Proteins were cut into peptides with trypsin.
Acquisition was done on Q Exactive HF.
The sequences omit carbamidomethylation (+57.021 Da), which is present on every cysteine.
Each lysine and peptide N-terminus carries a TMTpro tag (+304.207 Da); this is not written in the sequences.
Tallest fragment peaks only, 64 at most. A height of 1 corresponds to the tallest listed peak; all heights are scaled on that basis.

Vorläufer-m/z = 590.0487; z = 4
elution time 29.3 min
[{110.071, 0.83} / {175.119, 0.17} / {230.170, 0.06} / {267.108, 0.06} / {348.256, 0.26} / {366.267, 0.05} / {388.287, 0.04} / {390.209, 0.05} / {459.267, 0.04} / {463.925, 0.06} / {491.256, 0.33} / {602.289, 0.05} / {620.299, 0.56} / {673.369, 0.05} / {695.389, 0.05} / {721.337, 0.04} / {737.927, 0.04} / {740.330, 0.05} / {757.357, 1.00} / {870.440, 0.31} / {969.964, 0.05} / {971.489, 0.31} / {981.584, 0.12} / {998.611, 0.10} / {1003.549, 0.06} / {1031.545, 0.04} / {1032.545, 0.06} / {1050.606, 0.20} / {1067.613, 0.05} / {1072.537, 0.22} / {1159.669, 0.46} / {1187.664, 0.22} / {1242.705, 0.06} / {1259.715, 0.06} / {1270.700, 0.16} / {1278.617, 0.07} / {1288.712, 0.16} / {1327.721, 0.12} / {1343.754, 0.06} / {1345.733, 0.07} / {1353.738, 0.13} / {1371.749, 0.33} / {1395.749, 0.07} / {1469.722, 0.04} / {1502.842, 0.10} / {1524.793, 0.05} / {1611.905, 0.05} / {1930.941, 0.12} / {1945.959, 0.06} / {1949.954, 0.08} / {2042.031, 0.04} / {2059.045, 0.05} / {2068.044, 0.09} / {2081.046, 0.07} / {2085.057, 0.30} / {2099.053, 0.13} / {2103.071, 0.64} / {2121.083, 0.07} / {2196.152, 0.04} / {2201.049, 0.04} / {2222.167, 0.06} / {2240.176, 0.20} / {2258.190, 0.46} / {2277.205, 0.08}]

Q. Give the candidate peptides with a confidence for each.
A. KEDS(ph)HTTLHETTNR
Reliability: 99%

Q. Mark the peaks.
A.
y1 175.119
y3 390.209
y4 491.256
y5 620.299
y6 757.357
y7 870.440
y8 971.489
y9 1072.537
b3 981.584
y5-H2O 602.289
y6-NH3 740.330
y11-H3PO4 1278.617
b4-H3PO4 1050.606
b5-H3PO4 1187.664
b6-H3PO4 1288.712
b7-H2O 1469.722
b7-H3PO4^2+ 695.389
b8-H3PO4 1502.842
b11-H2O 1949.954
internal HE 267.108
Imm-H 110.071

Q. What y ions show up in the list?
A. y1, y3, y4, y5, y6, y7, y8 and y9.